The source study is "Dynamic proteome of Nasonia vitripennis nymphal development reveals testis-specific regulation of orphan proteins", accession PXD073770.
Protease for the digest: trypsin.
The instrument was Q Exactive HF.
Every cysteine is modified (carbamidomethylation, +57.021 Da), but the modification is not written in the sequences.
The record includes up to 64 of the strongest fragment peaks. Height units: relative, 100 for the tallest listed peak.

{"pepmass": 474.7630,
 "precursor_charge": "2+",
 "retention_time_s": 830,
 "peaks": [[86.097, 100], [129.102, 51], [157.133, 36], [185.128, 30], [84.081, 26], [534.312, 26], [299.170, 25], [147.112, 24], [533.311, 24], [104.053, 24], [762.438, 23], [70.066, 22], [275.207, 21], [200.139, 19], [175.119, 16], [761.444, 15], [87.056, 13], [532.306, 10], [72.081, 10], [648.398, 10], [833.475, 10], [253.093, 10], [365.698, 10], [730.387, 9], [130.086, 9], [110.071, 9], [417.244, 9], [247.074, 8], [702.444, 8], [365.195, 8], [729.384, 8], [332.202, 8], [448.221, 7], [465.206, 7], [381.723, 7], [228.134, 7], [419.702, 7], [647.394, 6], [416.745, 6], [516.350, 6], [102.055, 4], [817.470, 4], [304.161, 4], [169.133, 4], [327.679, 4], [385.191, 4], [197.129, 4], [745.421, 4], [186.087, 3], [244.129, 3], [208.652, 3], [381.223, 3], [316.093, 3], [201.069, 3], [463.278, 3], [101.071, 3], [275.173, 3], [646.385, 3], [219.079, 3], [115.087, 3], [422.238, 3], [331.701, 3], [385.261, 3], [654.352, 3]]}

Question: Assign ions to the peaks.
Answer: 147.11 [y1] | 275.21 [y2] | 516.35 [y4] | 702.44 [y6] | 817.47 [y7] | 247.07 [b2] | 129.10 [y1-H2O] | 130.09 [y1-NH3] | 316.09 [b3-H2O] | 219.08 [a2] | 72.08 [Imm-V] | 84.08 [Imm-K-NH3] | 86.10 [Imm-L/I] | 101.07 [Imm-Q] | 104.05 [Imm-M]

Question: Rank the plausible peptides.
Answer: MDSVIQKK
Certainty: near certain

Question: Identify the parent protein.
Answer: Dynactin subunit 2 (100122883, A0A7M7PW04), residues 292 to 299.

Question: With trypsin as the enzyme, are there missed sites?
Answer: 1, after K7.

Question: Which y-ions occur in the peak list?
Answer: y1, y2, y4, y6 and y7.

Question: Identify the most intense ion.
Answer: m/z 86.097 corresponds to Imm-L/I, i.e. the immonium ion of leucine or isoleucine.